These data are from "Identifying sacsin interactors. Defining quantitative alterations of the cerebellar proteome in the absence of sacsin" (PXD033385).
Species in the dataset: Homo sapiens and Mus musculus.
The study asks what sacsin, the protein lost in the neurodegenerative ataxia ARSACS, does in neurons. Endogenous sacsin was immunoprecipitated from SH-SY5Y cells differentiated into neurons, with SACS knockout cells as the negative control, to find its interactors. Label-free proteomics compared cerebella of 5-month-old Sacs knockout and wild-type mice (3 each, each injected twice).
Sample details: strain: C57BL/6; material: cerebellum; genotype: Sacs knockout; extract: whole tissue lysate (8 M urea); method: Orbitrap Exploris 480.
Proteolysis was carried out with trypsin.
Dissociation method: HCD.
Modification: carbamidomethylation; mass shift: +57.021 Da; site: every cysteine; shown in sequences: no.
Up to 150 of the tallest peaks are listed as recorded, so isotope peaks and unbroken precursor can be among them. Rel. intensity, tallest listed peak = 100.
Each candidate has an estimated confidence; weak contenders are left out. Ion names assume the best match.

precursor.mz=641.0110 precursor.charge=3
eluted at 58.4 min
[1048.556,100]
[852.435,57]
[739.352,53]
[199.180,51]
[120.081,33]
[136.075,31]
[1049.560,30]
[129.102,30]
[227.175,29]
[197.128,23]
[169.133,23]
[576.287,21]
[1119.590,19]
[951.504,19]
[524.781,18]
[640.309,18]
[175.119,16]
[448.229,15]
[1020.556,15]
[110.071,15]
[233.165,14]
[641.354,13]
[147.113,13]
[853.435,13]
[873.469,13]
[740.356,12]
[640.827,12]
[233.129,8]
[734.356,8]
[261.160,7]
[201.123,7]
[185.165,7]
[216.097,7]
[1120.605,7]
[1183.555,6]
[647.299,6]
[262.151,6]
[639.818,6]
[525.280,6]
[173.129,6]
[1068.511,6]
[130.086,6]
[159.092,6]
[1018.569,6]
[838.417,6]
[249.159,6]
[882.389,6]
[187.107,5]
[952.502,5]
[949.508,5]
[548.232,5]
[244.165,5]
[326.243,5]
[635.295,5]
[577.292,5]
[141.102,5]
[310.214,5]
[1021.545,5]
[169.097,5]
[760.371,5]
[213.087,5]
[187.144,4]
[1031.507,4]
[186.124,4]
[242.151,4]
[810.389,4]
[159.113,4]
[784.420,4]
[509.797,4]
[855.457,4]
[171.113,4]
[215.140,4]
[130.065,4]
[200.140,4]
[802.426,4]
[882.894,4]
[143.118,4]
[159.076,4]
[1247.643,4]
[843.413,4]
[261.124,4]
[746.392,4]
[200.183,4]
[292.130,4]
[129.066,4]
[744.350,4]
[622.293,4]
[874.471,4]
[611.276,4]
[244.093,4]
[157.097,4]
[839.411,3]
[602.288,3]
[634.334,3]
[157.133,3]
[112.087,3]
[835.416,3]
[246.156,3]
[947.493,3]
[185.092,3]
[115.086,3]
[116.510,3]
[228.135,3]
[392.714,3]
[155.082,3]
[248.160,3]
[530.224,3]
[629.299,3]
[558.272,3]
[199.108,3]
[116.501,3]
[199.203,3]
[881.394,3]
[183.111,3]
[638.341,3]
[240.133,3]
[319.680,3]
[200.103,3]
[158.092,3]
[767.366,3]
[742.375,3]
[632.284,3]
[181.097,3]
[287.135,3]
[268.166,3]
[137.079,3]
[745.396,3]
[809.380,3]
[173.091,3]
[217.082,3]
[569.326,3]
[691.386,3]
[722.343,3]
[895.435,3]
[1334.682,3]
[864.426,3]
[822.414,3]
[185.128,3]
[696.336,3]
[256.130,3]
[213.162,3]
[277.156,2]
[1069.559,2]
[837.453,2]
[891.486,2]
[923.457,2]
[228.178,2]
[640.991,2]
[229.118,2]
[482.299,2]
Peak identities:
175.119  y1
262.151  y2
448.229  y3
576.287  y4
739.352  y5
852.435  y6
951.504  y7
1048.556  y8
524.781  y8^2
1119.590  y9
1247.643  y10
1334.682  y11
227.175  b2
326.243  b3
802.426  b8
873.469  b9
158.092  y1-17
558.272  y4-18
835.416  y6-17
482.299  b5-18
569.326  b6-18
784.420  b8-18
855.457  b9-18
199.180  a2
141.102  internal-AP-28
159.113  internal-VS-28
169.097  internal-AP
169.133  internal-PV-28
187.107  internal-VS
197.128  internal-PV
200.103  internal-QA
216.097  internal-SQ
249.159  internal-IY-28
268.166  internal-APV
277.156  internal-IY
287.135  internal-SQA
292.130  internal-YQ
310.214  internal-PVI
112.087  R-17 immonium
136.075  Y immonium
159.092  W immonium
137.079  Y immonium M+1
228.178  b2 M+1
525.280  y8^2 M+1
577.292  y4 M+1
740.356  y5 M+1
853.435  y6 M+1
874.471  b9 M+1
952.502  y7 M+1
1049.560  y8 M+1
Peptide: LIVSSSSQAPVIYQWSR (0.99)
Modified residues: none | Monoisotopic mass: 1920.0105 Da | Share of listed intensity explained: 56% | Precursor neutral mass: 1920.011 Da | Stretches of unproven order: none